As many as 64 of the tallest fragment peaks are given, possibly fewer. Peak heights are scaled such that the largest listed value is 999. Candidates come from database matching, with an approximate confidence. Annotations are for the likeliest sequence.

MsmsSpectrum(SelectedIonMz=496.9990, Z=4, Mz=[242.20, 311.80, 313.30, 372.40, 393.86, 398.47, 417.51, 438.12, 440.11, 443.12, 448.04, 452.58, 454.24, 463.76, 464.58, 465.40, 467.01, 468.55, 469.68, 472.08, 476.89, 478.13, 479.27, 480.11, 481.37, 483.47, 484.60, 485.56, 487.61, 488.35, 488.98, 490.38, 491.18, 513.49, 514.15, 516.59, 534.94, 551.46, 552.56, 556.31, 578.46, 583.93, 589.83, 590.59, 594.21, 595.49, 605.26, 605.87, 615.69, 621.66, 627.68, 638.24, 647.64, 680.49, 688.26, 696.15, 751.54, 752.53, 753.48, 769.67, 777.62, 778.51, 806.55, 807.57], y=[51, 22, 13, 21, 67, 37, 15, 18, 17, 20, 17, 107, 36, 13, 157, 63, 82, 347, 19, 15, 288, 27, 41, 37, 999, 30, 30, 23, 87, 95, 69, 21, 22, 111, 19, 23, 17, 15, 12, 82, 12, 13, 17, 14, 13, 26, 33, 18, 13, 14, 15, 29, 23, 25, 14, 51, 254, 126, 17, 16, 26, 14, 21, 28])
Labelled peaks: 483.47 = y4; 467.01 = y8++; 516.59 = y9++; 696.15 = y12++; 464.58 = y12+++; 513.49 = y13+++; 556.31 = y14+++; 468.55 = b8-H2O++
Candidates: {"DGM(+15.99)KFPDM(+15.99)VHALKPNPR": "99%"}
Theoretical neutral mass: 1983.9659 Da | Backbone bonds with an ion: 6 of 16 | Observed mass: 1983.967 Da | Residues the ladder does not order: D1-M3, P6-M8, H10-K13, P14-R17

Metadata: The sample derives from Selaginella moellendorffii. The sample: run type: fraction series; material: green tissue; extract: native protein extract, size exclusion chromatography; fraction: SEC fraction 06. Peptides were generated by digestion with trypsin. Instrument = Orbitrap Fusion Lumos. Fragment tolerance: 0.5 m/z.